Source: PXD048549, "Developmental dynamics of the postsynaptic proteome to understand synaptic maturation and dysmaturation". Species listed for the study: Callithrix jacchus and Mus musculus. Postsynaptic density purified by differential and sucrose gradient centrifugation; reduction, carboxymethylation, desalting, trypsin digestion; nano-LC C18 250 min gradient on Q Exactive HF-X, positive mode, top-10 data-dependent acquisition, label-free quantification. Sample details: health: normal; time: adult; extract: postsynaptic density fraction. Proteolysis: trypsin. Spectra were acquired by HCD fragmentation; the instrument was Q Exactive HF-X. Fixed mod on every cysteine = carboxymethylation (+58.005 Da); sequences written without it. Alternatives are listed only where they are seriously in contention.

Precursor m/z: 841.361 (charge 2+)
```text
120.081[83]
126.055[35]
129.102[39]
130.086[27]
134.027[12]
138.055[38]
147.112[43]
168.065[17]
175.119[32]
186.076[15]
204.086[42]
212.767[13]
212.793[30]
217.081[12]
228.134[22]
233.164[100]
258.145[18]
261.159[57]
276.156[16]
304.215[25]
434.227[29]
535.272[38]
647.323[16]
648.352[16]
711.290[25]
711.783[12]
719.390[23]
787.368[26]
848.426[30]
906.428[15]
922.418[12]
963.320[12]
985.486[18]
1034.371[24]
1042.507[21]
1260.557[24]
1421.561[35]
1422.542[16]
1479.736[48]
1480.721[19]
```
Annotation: 233.164 is a2; 120.081 is F immonium; 261.159 is b2; 147.112 is y1; 129.102 is y1-H2O; 535.272 is y5; 1421.561 is y13; 848.426 is y8; 434.227 is y4; 130.086 is y1-NH3; 711.290 is y13²⁺; 1260.557 is y12; 1034.371 is b9; 719.390 is y7; 1042.507 is y10; 258.145 is y2-H2O; 985.486 is y9; 648.352 is y6; 276.156 is y2; 963.320 is b8
Best match: LFCGCGHEALTGTEK
Confidence: very high
Mods: only the fixed ones | Molecular formula: C70H108N18O26S2 | Backbone bonds with an ion: 11 of 14 | Specificity: one end was not made by the enzyme | Stretches of unproven order: L1-F2, G4-C5, G12-T13